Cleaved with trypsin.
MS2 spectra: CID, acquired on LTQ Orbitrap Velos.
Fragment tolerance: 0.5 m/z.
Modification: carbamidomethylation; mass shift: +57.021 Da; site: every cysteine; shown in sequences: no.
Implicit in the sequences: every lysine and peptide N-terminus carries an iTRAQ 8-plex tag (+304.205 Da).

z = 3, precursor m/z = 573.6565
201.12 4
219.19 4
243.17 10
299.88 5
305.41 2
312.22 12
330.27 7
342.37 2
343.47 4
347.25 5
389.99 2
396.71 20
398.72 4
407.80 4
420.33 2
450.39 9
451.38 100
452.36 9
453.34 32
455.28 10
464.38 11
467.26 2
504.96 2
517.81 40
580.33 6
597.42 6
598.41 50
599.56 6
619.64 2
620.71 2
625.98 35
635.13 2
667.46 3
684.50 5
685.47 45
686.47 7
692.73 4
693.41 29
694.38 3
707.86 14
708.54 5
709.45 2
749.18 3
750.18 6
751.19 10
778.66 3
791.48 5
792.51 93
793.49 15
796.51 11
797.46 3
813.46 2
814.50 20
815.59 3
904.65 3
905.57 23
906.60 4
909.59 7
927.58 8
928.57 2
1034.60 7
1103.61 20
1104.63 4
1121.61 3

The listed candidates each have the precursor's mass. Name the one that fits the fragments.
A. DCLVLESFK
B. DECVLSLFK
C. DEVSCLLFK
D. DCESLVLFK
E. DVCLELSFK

DCLVLESFK, listed as A. Matches (b and y ions) = 16 for A, 6 for B, 5 for C, 9 for D and 11 for E.

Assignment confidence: 0.99
Peaks accounted for:
451.38,y1
598.41,y2
299.88,y2++
685.47,y3
814.50,y4
407.80,y4++
927.58,y5
464.38,y5++
420.33,b1
580.33,b2
693.41,b3
792.51,b4
396.71,b4++
905.57,b5
453.34,b5++
1034.60,b6
517.81,b6++
1121.61,b7
667.46,y3-H2O
796.51,y4-H2O
909.59,y5-H2O
455.28,y5-H2O++
1103.61,b7-H2O
625.98,b8-H2O++
452.36,y1 isotope
599.56,y2 isotope
686.47,y3 isotope
694.38,b3 isotope
793.49,b4 isotope
815.59,y4 isotope
906.60,b5 isotope
928.57,y5 isotope
1104.63,b7-H2O isotope